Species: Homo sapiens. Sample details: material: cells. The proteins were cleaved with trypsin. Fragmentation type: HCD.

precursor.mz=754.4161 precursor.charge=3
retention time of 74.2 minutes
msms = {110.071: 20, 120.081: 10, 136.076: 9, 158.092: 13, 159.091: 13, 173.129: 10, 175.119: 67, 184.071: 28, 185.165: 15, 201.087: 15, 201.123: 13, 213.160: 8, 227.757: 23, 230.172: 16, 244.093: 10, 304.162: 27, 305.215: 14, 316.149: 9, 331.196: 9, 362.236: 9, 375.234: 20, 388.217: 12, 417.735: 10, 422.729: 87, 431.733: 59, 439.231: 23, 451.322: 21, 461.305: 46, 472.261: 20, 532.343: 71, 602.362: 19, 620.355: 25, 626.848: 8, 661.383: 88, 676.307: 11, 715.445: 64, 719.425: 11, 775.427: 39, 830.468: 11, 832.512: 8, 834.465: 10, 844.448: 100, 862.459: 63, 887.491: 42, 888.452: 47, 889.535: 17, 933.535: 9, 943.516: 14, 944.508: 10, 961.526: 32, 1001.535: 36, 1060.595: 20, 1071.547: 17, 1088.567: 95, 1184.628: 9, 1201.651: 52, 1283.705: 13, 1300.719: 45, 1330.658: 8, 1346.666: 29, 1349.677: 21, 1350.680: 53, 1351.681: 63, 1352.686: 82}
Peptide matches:
1) (+304.21)-GVAENSVVISNGDINLSLR (confident)
Monoisotopic mass: 2260.2348 Da; Error: -3.7 ppm; Organism: Homo sapiens
Peak assignments: 158.092 [y1-NH3], 173.129 [int(IS-CO)], 175.119 [y1], 185.165 [int(VI-CO)], 201.087 [int(AE)], 201.123 [int(IS)], 213.160 [int(VI)], 244.093 [int(EN)], 305.215 [intact tag], 362.236 [b1], 375.234 [y3], 461.305 [b2], 532.343 [b3], 602.362 [y5], 661.383 [b4], 715.445 [y6], 775.427 [b5], 830.468 [y7], 834.465 [a6], 844.448 [b6-H2O], 862.459 [b6], 887.491 [y8], 933.535 [a7], 943.516 [b7-H2O], 944.508 [b7-NH3], 961.526 [b7], 1001.535 [y9], 1060.595 [b8], 1071.547 [y10-NH3], 1088.567 [y10], 1184.628 [y11-NH3], 1201.651 [y11], 1283.705 [y12-NH3], 1300.719 [y12]